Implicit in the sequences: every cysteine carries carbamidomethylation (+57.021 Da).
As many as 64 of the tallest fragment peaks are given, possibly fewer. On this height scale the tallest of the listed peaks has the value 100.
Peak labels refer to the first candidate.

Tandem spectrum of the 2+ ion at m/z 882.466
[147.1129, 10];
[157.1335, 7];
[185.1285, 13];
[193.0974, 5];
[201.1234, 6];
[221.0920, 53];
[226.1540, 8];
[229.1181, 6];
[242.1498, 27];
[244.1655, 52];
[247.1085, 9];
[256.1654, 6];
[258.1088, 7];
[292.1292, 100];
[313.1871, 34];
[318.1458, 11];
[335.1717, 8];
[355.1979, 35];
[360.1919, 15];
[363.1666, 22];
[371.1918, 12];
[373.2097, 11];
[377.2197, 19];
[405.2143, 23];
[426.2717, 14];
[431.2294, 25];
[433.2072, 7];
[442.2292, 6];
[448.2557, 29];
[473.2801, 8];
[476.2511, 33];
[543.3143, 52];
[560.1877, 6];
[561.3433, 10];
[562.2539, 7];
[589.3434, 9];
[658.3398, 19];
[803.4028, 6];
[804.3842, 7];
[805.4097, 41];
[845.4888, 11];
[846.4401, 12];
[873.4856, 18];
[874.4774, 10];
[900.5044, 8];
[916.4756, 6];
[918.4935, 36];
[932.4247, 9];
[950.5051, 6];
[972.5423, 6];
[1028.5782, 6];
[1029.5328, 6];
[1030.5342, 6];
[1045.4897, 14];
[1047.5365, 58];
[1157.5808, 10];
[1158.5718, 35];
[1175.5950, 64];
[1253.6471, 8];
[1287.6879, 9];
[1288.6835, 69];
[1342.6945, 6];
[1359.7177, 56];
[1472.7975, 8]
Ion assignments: 147.1129 -> y1 | 244.1655 -> y2 | 373.2097 -> y3 | 543.3143 -> y5 | 658.3398 -> y6 | 805.4097 -> y7 | 918.4935 -> y8 | 1047.5365 -> y9 | 1175.5950 -> y10 | 1288.6835 -> y11 | 1359.7177 -> y12 | 1472.7975 -> y13 | 221.0920 -> b2 | 292.1292 -> b3 | 405.2143 -> b4 | 476.2511 -> b5 | 846.4401 -> b8 | 226.1540 -> y2-H2O | 355.1979 -> y3-H2O | 1029.5328 -> y9-H2O | 1157.5808 -> y10-H2O | 1158.5718 -> y10-NH3 | 1342.6945 -> y12-NH3 | 193.0974 -> a2 | 377.2197 -> a4 | 448.2557 -> a5 | 157.1335 -> internal AL-CO | 185.1285 -> internal AL | 242.1498 -> internal LQ | 256.1654 -> internal ALA | 258.1088 -> internal QE | 313.1871 -> internal ALQ | 371.1918 -> internal LQE | 426.2717 -> internal LALQ | 433.2072 -> internal IFDG | 442.2292 -> internal ALQE | 1030.5342 -> y9-H2O M+1
Best match: YGALALQEIFDGIQ(deam)PK (confidence 99%)
Modifications: deamidation on Q14
Molecular formula: C82H126N18O25
Calculated mass: 1762.9142 Da
Bond coverage: 13 of 15
Source protein: Exportin-2 (CSE1L, P55060)
Position in protein: 801-816
Protein's organism: Homo sapiens
Precursor neutral mass: 1762.917 Da

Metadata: Species of origin: Homo sapiens. Sample details: strain: NB4; material: cells; medium: RPMI-1640; method: label-free nanoLC-MS/MS, Q Exactive, Top10 HCD. Digestion protease: trypsin. Fragment ions were generated by HCD.